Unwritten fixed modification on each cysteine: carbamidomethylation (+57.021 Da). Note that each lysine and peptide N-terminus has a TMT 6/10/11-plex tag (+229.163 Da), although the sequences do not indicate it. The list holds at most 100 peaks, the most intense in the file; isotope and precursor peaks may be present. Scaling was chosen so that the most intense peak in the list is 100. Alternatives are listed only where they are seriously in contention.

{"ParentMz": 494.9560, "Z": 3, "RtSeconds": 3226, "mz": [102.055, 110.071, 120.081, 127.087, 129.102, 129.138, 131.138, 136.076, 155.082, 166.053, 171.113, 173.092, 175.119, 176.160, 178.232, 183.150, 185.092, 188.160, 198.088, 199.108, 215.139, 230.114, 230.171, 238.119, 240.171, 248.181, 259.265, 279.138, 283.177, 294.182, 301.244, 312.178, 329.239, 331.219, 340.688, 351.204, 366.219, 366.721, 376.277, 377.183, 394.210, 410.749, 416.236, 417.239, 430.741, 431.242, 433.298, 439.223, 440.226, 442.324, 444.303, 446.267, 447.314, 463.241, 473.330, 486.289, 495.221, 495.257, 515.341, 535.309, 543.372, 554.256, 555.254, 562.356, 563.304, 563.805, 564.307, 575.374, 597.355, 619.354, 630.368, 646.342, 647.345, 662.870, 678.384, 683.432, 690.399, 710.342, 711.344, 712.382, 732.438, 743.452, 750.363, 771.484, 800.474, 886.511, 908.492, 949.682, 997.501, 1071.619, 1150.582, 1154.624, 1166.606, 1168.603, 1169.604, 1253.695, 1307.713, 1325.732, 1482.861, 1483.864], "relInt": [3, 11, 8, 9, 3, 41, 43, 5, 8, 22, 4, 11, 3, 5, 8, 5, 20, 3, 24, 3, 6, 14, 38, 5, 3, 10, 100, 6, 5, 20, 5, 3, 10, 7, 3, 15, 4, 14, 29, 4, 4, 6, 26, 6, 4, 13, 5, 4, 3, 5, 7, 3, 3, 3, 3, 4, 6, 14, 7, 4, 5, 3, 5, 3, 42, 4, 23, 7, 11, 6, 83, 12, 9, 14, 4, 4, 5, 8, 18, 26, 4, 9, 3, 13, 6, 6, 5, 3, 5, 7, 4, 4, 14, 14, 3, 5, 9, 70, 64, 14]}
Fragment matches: 376.277 y1 +K, 447.314 y2 +A, 575.374 y3 +Q, 712.382 y4 +D(na), 1154.624 y8, 329.239 b1 +V, 442.324 b2 +L, 543.372 b3 +T, 771.484 b5 +ID, 908.492 b6 +D(na), 301.244 a1, 1482.861 parent, 230.171 tag ion, 129.138 reporter ion, 131.138 reporter ion, 1483.864 parent M+1
Peptide: VLTIDDQAK with a sodium ion in place of a proton (+21.982 Da) (unlocalised), possible, 40%; alternatively something else, possible, 60%
Measured neutral mass: 1481.846 Da

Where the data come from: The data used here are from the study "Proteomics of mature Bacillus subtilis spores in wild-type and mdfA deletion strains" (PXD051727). The origin of the sample is Bacillus subtilis PY79. Sample conditions: strain: PY79; material: mature spores; extract: high pH reversed-phase peptide fraction; fraction: 3. Digestion of the proteins employed trypsin. Mass spectrometer: Orbitrap Fusion.